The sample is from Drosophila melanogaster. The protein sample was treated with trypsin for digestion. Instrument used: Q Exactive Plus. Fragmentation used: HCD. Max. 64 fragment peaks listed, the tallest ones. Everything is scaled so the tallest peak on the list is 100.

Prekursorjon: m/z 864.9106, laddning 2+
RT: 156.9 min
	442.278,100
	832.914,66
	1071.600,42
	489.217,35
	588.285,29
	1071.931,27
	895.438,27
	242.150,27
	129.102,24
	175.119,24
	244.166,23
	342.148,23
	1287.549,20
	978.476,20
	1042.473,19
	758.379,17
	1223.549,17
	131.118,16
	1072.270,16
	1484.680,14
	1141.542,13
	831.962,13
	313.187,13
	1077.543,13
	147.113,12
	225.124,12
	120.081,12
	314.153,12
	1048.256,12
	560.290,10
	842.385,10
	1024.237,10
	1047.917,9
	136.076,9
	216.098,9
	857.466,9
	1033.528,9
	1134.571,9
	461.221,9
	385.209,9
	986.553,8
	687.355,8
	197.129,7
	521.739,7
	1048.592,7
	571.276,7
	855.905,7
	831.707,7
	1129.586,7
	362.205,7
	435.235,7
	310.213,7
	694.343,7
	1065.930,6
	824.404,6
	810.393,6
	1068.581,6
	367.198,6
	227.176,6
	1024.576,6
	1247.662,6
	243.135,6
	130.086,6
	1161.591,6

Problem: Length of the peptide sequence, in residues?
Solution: Number of residues: 14.

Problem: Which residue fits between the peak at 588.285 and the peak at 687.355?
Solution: The interval measures 99.070 and matches valine (V), residue mass 99.068.

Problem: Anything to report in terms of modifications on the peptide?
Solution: Yes, modified as follows: N-ethylmaleimide on C1 and oxidation on M6.

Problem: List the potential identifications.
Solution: C[Nethylmaleimide]IFVVM[Oxidation]HSNDPVAR (confidence 0.99)

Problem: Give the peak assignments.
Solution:
* 442.278 = y4
* 832.914 = p-CH4SO++
* 489.217 = b3
* 588.285 = b4
* 895.438 = y8
* 175.119 = y1
* 342.148 = b2
* 1287.549 = b10
* 978.476 = y9-CH4SO
* 1042.473 = y9
* 758.379 = y7
* 1223.549 = b10-CH4SO
* 1141.542 = y10
* 1077.543 = y10-CH4SO
* 120.081 = immonium F
* 314.153 = a2
* 560.290 = a4
* 461.221 = a3
* 687.355 = b5
* 521.739 = y9++
* 571.276 = y10++
* 855.905 = p-H2O++
* 694.343 = y12++

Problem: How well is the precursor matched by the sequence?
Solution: -3.3 ppm, based on a calculated m/z of 864.9135.